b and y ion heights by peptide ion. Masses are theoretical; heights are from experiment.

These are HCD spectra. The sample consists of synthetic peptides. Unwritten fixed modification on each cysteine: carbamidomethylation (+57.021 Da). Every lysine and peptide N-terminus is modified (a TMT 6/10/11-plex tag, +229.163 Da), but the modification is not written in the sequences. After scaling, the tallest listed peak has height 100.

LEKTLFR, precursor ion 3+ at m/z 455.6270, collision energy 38
175.1190(100) "y1"
322.1874(8) "y2"
343.2543(19) "b1"
415.2810(30) "b3^2"
435.2714(7) "y3"
447.2921(23) "y5^2"
465.8049(90) "b4^2"
472.2969(13) "b2"
511.8134(22) "y6^2"
522.3469(68) "b5^2"
536.3191(7) "y4"
595.8811(34) "b6^2"
1022.6196(1) "y6"

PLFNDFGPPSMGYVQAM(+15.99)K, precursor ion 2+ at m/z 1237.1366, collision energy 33
376.2757(32) "y1"
440.3070(36) "b2"
523.3112(11) "y2"
587.3754(25) "b3"
594.3483(11) "y3"
701.4184(18) "b4"
722.4068(14) "y4"
816.4453(100) "b5"
821.4752(4) "y5"
963.5137(32) "b6"
1020.5352(50) "b7"
1041.5601(7) "y7"
1117.5880(4) "b8"
1172.6005(4) "y8"
1301.6727(4) "b10"
1453.7380(7) "y11"
1510.7595(4) "y12"

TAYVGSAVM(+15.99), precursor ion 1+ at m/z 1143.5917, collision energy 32
265.1216(3) "y2"
331.2179(17) "b1"
336.1588(1) "y3"
402.2550(40) "b2"
480.2122(1) "y5"
565.3184(100) "b3"
579.2807(2) "y6"
664.3867(71) "b4"
721.4082(36) "b5"
808.4402(55) "b6"
879.4774(73) "b7"
978.5458(52) "b8"

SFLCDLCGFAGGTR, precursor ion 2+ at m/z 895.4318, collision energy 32
175.1190(31) "y1"
276.1666(3) "y2"
317.2022(52) "b1"
333.1881(4) "y3"
390.2096(13) "y4"
461.2467(11) "y5"
464.2707(46) "b2"
577.3547(37) "b3"
608.3151(5) "y6"
665.3365(18) "y7"
737.3854(14) "b4"
825.3672(19) "y8"
852.4123(100) "b5"
938.4512(96) "y9"
965.4964(19) "b6"
1053.4781(16) "y10"
1125.5270(10) "b7"
1182.5485(14) "b8"
1213.5089(27) "y11"
1326.5929(19) "y12"
1329.6169(11) "b9"
1400.6541(8) "b10"
1457.6754(4) "b11"
1473.6614(16) "y13"
1514.6969(2) "b12"

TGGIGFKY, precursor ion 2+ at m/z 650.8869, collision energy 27
331.2179(50) "b1"
388.2393(17) "b2"
445.2608(17) "b3"
539.3391(36) "y2"
558.3448(50) "b4"
560.3500(100) "b7^2"
615.3663(20) "b5"
686.4075(15) "y3"
743.4290(71) "y4"
762.4348(18) "b6"
856.5130(15) "y5"
913.5345(18) "y6"
970.5559(97) "y7"

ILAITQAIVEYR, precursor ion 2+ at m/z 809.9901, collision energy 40
175.1190(51) "y1"
338.1823(98) "y2"
343.2543(100) "b1"
456.3383(55) "b2"
467.2249(5) "y3"
527.3754(57) "b3"
566.2933(6) "y4"
640.4595(28) "b4"
679.3774(3) "y5"
741.5072(9) "b5"
750.4145(5) "y6"
869.5658(9) "b6"
878.4730(3) "y7"
940.6029(15) "b7"
979.5208(10) "y8"
1053.6869(3) "b8"
1092.6047(6) "y9"
1163.6418(10) "y10"
1276.7260(9) "y11"

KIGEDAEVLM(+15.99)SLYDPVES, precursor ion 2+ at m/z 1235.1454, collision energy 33
235.0925(12) "y2"
334.1609(7) "y3"
431.2137(83) "y4"
546.2406(17) "y5"
587.4281(27) "b1"
700.5121(15) "b2"
707.4213(100) "b9^2"
709.3039(3) "y6"
780.9390(57) "b10^2"
824.4550(61) "b11^2"
880.9971(18) "b12^2"
886.5762(11) "b4"
962.5287(11) "b13^2"
1001.6031(49) "b5"
1020.0422(60) "b14^2"
1068.5686(4) "b15^2"
1072.6403(11) "b6"
1201.6829(37) "b7"
1300.7513(39) "b8"
1413.8353(25) "b9"
1560.8707(5) "b10"

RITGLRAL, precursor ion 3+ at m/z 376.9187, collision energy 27
132.1019(27) "y1"
193.6393(30) "b1^2"
203.1390(12) "y2"
236.6657(2) "y4^2"
250.1813(2) "b2^2"
265.1765(3) "y5^2"
300.7052(4) "b3^2"
315.7003(7) "y6^2"
329.2159(12) "b4^2"
359.2401(20) "y3"
385.7579(30) "b5^2"
386.2713(11) "b1"
463.8085(4) "b6^2"
472.3242(19) "y4"
529.3456(100) "y5"
630.3933(38) "y6"
743.4774(13) "y7"

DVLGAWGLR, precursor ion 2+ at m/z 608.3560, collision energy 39
175.1190(100) "y1"
288.2030(4) "y2"
345.1971(82) "b1"
444.2656(41) "b2"
531.3038(8) "y4"
557.3496(25) "b3"
602.3409(5) "y5"
614.3711(44) "b4"
659.3624(23) "y6"
685.4082(63) "b5"
772.4464(21) "y7"
871.5148(56) "y8"
928.5090(32) "b7"
1041.5930(9) "b8"

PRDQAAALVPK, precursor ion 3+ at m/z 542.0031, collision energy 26
237.1679(16) "y2^2"
286.7021(3) "y3^2"
299.6791(4) "b3^2"
376.2757(3) "y1"
399.2270(1) "b5^2"
434.7455(6) "b6^2"
470.2641(21) "b7^2"
473.3285(99) "y2"
526.8062(76) "b8^2"
572.3969(11) "y3"
576.3403(100) "b9^2"
598.3510(1) "b3"
685.4810(3) "y4"
756.5181(2) "y5"
827.5552(1) "y6"
868.4838(2) "b6"
939.5209(7) "b7"
1026.6509(2) "y8"
1052.6050(12) "b8"
1151.6735(8) "b9"

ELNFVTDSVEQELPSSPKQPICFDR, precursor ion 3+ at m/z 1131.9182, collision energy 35
175.1190(42) "y1"
290.1459(2) "y2"
359.2128(43) "b1"
437.2143(8) "y3"
472.2969(23) "b2"
586.3398(51) "b3"
597.2449(17) "y4"
695.3792(25) "y9^2"
710.3290(4) "y5"
733.4082(75) "b4"
738.8951(13) "y10^2"
782.4112(6) "y11^2"
807.3818(55) "y6"
830.9376(74) "y12^2"
832.4766(81) "b5"
887.4796(32) "y13^2"
933.5243(23) "b6"
935.4404(11) "y7"
952.0009(4) "y14^2"
1016.0302(8) "y15^2"
1048.5513(72) "b7"
1080.5515(9) "y16^2"
1135.5833(49) "b8"
1173.6017(15) "y18^2"
1230.1571(6) "b18^2"
1231.1151(4) "y19^2"
1234.6517(28) "b9"
1281.6390(8) "y20^2"
1292.6982(4) "y8"
1294.1864(6) "b19^2"
1331.1732(6) "y21^2"
1363.6943(32) "b10"
1389.7510(43) "y9"
1404.7074(4) "y22^2"
1476.7831(11) "y10"
1491.7528(9) "b11"
1563.8151(11) "y11"
1610.3179(8) "b24^2"
1620.7954(25) "b12"
1660.8678(100) "y12"
1733.8795(13) "b13"
1773.9519(9) "y13"
1902.9945(6) "y14"

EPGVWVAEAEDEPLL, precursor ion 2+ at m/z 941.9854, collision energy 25
245.1860(12) "y2"
342.2387(100) "y3"
359.2128(17) "b1"
612.3555(15) "b4"
798.4348(19) "b5"
897.5032(32) "b6"
968.5403(15) "b7"
1097.5829(23) "b8"
1168.6200(18) "b9"
1297.6626(12) "b10"
1412.6896(9) "b11"
1541.7322(59) "b12"